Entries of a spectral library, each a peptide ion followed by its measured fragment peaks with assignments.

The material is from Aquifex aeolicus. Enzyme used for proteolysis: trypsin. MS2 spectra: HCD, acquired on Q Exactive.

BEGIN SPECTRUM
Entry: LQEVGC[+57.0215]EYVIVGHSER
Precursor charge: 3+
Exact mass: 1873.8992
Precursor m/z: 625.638
(175.1186 38) y1
(177.9655 19)
(187.1084 17)
(195.0766 16)
(201.1227 27)
(212.1026 22)
(225.1239 28) b2-NH3
(242.1492 53) b2
(247.6021 18)
(297.8604 17)
(347.1024 26) internal-GC[+57.0215]E
(365.1950 17)
(371.1917 43) b3
(378.7679 16)
(381.1929 19)
(585.2703 85) y5
(597.3751 23)
(613.2330 19)
(684.3420 56) y6
(685.3539 24)
(697.7951 20)
(797.4204 100) y7
(808.3807 26) y14-H2O 2+
(896.4980 46) y8
(914.4357 18)
(1059.5585 34) y9
END SPECTRUM
ID confidence: 99%

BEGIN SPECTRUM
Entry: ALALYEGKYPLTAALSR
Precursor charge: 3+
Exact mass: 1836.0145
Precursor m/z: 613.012
(157.1334 59) a2
(159.1126 8)
(175.1191 8) y1
(183.1483 8)
(185.1280 62) b2
(186.1240 21) internal-GK
(215.1402 7) internal-LT
(239.0947 13)
(249.1590 9)
(256.1652 51) b3
(293.1111 7) internal-YE
(297.1543 7)
(299.0609 8)
(301.0594 10)
(341.2548 7)
(355.0691 36)
(357.0668 54)
(375.2357 9) y3
(414.7495 8) y8 2+
(446.2728 16) y4
(478.2307 13) internal-YEGK
(502.6126 11)
(517.3092 18) y5
(588.8383 7) y11 2+
(618.3579 47) y6
(641.2870 9)
(644.3577 9) y12-H2O 2+
(653.8506 8)
(731.4377 13) y7
(734.8915 20) y13 2+
(754.3815 7)
(791.4299 16) y14 2+
(792.4216 7)
(810.4858 7) y8-H2O
(826.9501 29) y15 2+
(828.4922 100) y8
(991.5560 38) y9
(1009.5353 13) b9
(1026.4961 8)
(1177.6788 8)
END SPECTRUM
ID confidence: 99%

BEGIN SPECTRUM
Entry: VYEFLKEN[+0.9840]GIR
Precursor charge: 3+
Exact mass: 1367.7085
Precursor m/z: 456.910
(165.1024 35)
(169.1332 40)
(175.1193 63) y1
(187.1441 43)
(197.1287 43)
(213.3995 31)
(235.1436 80) a2
(243.1462 34)
(249.1231 32)
(265.1167 39) internal-YE-CO
(288.1997 34) y2
(293.1128 83) internal-YE
(293.2022 31)
(345.2225 100) y3
(460.2554 42) y4
(489.2763 45) y8 2+
(544.7915 90) y9-H2O 2+
(553.7963 48) y9 2+
(589.2952 62) y5
(601.3485 37)
(617.3942 42)
(620.2598 50)
(635.3196 41)
(635.8218 81)
(636.3060 36)
(717.3915 76) y6
(830.4748 78) y7
(833.1621 37)
END SPECTRUM
ID confidence: 99%